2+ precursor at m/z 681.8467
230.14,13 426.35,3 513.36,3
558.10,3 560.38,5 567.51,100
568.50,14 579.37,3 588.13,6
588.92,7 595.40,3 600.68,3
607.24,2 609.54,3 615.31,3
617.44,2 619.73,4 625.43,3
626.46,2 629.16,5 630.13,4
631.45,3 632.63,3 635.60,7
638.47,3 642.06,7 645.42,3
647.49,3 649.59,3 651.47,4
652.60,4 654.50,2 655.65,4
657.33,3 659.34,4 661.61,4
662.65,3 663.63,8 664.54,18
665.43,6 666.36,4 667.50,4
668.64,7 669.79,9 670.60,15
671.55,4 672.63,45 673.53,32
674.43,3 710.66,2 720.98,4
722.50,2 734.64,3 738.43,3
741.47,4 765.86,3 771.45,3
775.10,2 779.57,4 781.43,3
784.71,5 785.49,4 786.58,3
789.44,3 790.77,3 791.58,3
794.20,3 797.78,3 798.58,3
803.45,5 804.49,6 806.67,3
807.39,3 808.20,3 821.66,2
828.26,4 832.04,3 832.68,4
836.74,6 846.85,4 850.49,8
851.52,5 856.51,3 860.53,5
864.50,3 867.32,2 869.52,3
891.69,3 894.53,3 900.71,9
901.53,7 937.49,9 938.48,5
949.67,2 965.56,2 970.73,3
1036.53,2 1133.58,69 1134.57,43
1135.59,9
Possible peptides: {"TQPVSPSAVDFSK": "98%"}
Theoretical neutral mass: 1361.6827 Da; Observed mass: 1361.679 Da; Order taken from the database: T1-Q2, P6-A8, V9-K13
What each peak is: {"230.14": "b2", "426.35": "b4", "513.36": "b5", "567.51": "y11++", "595.40": "y5", "672.63": "p-H2O++", "937.49": "y9", "938.48": "y9 iso1", "965.56": "b10-NH3", "1036.53": "y10", "1133.58": "y11", "1134.57": "y11 iso1"}

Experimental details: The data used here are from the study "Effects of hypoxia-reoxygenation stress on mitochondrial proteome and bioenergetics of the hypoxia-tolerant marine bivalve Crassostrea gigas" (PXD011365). Sample origin: Magallana gigas. Recorded for this sample: material: gill mitochondria; extract: phosphoprotein-enriched mitochondrial proteins. Protein cleavage by trypsin. Fragment m/z values are accurate only to about 0.5.